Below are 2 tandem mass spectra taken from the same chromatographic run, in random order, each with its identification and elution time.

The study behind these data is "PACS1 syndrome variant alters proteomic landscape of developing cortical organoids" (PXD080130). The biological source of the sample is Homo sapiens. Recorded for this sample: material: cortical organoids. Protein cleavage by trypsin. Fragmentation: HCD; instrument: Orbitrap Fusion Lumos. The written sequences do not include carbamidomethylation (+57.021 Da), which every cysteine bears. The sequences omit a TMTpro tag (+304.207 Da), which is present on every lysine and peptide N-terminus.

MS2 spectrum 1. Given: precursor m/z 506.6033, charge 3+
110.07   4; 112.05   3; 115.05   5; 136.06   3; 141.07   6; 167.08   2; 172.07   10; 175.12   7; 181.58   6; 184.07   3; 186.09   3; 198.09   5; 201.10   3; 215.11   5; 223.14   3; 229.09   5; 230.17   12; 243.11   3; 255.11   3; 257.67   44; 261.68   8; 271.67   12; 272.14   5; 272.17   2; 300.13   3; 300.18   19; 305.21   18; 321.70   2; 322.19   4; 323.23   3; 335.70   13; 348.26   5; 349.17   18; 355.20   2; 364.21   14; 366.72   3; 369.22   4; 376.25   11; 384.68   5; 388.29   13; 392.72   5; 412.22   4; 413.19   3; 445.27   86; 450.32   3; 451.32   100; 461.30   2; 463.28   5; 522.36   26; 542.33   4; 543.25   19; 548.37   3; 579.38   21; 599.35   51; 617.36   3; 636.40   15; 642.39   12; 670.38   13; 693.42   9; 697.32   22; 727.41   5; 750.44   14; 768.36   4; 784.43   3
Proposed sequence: AS(ph)PGAGGGGAK - confident
Annotation: y1 451.32 | b2-H3PO4 445.27 | b4-H3PO4 599.35 | y2 522.36 | b4 697.32 | y3 579.38 | b2 543.25 | tag ion 305.21 | y4 636.40 | y6 750.44 | b5-H3PO4 670.38 | b1 376.25 | int GGG 172.07 | y5 693.42 | y2++ 261.68 | int GG 115.05 | b6-H3PO4 727.41 | int GGGG 229.09 | a1 348.26 | b3-H3PO4 542.33 | b5 768.36 | int GAG 186.09 | b7-H3PO4 784.43 | int GAGG 243.11
Recorded at 42.8 min

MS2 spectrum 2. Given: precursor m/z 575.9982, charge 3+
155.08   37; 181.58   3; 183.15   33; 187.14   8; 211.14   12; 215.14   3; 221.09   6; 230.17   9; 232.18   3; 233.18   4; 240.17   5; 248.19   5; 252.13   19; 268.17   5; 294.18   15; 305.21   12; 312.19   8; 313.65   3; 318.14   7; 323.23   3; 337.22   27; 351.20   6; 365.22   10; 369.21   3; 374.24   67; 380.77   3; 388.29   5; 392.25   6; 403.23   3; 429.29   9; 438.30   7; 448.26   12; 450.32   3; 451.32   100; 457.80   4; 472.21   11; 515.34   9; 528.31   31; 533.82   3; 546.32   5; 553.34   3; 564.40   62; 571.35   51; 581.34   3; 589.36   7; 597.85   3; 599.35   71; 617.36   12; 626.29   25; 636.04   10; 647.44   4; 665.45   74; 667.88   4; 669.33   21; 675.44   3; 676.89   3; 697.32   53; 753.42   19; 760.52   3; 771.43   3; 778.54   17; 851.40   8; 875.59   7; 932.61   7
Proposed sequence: S(ph)PGAPGPLTLK - confident
Annotation: y1 451.32 | y3 665.45 | b4-H3PO4 599.35 | y2 564.40 | b4 697.32 | int PG 155.08 | int PL-CO 183.15 | b3-H3PO4 528.31 | b3 626.29 | a4 669.33 | int PGP 252.13 | b6-H3PO4 753.42 | y4 778.54 | int PLT-H2O 294.18 | tag ion 305.21 | int PL 211.14 | b1 472.21 | int PGPL 365.22 | y7++ 515.34 | y5-H2O++ 429.29 | int PLT 312.19 | int LT-CO 187.14 | b6 851.40 | y6 932.61 | y5 875.59 | y5++ 438.30 | int GPL 268.17 | y3-H2O 647.44 | y6-H2O++ 457.80 | y4-H2O 760.52 | int LT 215.14 | y4-H2O++ 380.77 | int GPLT 369.21
Recorded at 109.5 min